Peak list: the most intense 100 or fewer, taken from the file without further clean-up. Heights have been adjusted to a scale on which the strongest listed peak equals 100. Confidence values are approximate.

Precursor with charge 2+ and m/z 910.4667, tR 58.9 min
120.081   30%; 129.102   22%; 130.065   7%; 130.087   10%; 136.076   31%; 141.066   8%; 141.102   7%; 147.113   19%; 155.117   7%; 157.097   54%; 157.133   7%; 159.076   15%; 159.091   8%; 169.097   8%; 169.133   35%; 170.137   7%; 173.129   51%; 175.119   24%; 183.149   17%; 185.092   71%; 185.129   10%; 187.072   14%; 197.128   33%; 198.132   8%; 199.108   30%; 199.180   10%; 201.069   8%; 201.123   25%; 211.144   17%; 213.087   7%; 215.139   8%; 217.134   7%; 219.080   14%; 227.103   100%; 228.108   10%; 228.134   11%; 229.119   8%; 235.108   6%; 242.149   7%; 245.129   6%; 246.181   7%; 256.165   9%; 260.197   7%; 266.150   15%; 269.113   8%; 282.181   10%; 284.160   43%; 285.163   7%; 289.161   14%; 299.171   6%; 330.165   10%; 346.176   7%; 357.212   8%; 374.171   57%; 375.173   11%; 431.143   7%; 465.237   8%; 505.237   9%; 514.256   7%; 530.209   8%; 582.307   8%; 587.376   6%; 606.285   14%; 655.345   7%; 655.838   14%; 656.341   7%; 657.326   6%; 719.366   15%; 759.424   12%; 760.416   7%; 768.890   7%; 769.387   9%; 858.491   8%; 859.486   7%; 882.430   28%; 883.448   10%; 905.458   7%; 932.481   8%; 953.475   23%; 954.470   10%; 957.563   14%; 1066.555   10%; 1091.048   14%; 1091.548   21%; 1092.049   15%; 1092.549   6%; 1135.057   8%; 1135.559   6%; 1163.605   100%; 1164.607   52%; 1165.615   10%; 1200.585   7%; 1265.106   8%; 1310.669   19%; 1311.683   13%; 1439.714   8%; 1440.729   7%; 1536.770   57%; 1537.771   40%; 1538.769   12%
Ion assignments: 175.119 -> y1 +R | 289.161 -> y2 +N | 505.237 -> y4 +SE | 606.285 -> y5 +T | 719.366 -> y6 +L | 882.430 -> y7 +Y | 953.475 -> y8 +A | 1066.555 -> y9 +L | 1163.605 -> y10 +P | 582.307 -> y10(2+) | 1310.669 -> y11 +F | 655.838 -> y11(2+) | 1439.714 -> y12 +E | 1536.770 -> y13 +P | 768.890 -> y13(2+) | 185.092 -> b2 +SP | 284.160 -> b3 +V | 657.326 -> b6 +PEF | 266.150 -> b3-H2O | 157.097 -> a2 | 256.165 -> a3 | 282.181 -> int(PLA) | 374.171 -> int(PEF) | 465.237 -> int(YLTS) | 655.345 -> int(PEFPLA) | 120.081 -> imm. F | 136.076 -> imm. Y | 285.163 -> b3+i | 375.173 -> int(PEF)+i | 656.341 -> y11(2+)+i | 769.387 -> y13(2+)+i | 954.470 -> y8+i | 1164.607 -> y10+i | 1165.615 -> y10+2i | 1311.683 -> y11+i | 1440.729 -> y12+i | 1537.771 -> y13+i | 1538.769 -> y13+2i
Proposed peptide: SPVPEFPLAYLTSENR
Probability correct: 99%
Modified residues: none | Explained intensity: 52% | Taxon: Mus musculus | Specificity: one end was not made by the enzyme

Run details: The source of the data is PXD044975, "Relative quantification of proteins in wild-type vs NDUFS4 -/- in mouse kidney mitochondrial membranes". The sample under study is from Mus musculus. Conditions of this sample: material: kidney mitochondrial membranes; genotype: wild type; health: healthy; time: age 4-5 weeks. Peptides were produced with trypsin as the protease. Spectra were recorded on Q Exactive HF using HCD fragmentation.